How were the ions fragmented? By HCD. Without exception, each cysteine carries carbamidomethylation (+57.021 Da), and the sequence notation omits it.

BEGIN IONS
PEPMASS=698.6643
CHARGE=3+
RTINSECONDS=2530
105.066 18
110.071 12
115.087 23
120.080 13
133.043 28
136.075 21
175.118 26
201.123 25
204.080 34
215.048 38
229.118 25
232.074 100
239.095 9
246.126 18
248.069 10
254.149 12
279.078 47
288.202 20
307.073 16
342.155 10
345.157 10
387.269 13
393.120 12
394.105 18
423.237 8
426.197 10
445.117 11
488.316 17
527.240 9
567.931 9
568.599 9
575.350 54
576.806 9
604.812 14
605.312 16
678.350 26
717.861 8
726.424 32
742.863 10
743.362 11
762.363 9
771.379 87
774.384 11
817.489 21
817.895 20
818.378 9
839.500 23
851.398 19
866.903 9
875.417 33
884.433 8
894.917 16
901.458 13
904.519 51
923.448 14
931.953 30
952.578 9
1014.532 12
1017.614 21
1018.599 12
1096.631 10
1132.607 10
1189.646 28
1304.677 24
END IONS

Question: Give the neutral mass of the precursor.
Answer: The expression (m/z − 1.00728) × 3 evaluates to 2092.971 Da.

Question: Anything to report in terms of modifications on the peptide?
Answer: None to report.

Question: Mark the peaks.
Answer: 817.489: y_7, 904.519: y_8, 1017.614: y_9, 1189.646: y_11, 1304.677: y_12, 774.384: y_14^2+, 817.895: y_15^2+, 875.417: y_16^2+, 931.953: y_17^2+, 232.074: b_2, 345.157: b_3, 866.903: y_16-17^2+, 923.448: y_17-17^2+, 204.080: a_2, 133.043: Imm-C(cam)

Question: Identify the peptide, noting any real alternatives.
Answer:
1. ACIDSNEDGDLSKSTVLRN, probability 0.99

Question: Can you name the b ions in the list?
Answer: b2 and b3.

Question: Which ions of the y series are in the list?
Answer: y7, y8, y9, y11, y12, y14, y15, y16 and y17.

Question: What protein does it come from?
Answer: Tripeptidyl-peptidase 2 (TPP2, P29144), residues 208 to 226.

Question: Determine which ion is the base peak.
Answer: mz=232.074; ion=b_2; description=the first 2 residues (AC), charge 1+